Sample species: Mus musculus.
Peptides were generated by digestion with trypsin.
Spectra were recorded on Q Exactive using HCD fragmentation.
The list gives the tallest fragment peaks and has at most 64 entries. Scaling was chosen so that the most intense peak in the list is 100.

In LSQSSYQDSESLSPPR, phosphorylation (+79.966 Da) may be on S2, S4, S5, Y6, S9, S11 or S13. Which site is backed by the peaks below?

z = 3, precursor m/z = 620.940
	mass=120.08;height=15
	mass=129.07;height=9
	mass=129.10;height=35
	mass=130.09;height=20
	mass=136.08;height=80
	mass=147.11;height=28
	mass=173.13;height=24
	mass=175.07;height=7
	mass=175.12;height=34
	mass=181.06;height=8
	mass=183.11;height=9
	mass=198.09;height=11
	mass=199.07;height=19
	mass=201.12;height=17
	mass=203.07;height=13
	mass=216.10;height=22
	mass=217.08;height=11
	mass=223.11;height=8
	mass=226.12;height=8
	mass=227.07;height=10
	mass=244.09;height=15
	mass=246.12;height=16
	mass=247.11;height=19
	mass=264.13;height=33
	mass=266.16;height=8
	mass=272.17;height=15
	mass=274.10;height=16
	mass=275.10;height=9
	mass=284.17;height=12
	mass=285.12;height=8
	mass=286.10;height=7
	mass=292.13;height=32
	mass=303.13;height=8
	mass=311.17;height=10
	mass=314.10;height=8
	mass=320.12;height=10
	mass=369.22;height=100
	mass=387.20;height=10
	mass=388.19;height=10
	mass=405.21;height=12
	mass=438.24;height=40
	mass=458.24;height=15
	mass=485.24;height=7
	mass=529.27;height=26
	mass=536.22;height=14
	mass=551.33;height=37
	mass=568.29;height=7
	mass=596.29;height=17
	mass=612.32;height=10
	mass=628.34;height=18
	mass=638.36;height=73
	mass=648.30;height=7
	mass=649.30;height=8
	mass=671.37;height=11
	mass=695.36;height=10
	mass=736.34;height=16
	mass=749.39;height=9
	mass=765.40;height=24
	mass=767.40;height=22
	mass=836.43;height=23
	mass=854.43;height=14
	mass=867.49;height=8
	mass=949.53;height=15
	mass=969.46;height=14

What is seen for y4 at 536.22 and y5 at 649.30 fits S13 and does not fit S11. It is S13, and not S9, that fits y4 at 536.22, y5 at 649.30 and y6 at 736.34. y4 at 536.22, y5 at 649.30 and y6 at 736.34 can be matched with the modification on S13, but not with it on Y6. The modification lies on S13, hence LSQSSYQDSESLS(+79.97)PPR.

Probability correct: 0.99
Peak assignments: 175.12 y1, 272.17 y2, 369.22 y3, 536.22 y4, 649.30 y5, 736.34 y6, 201.12 b2, 438.24 y4-H3PO4, 551.33 y5-H3PO4, 638.36 y6-H3PO4, 767.40 y7-H3PO4, 854.43 y8-H3PO4, 969.46 y9-H3PO4, 183.11 b2-H2O, 311.17 b3-H2O, 485.24 b5-H2O, 648.30 b6-H2O, 173.13 a2, 175.07 SS internal, 198.09 SQ-H2O internal, 199.07 SE-H2O internal, 203.07 DS internal, 216.10 SQ internal, 217.08 SE internal, 244.09 QD internal, 264.13 YQ-CO internal, 285.12 SQS-H2O internal, 292.13 YQ internal, 303.13 SQS internal, 136.08 immonium Y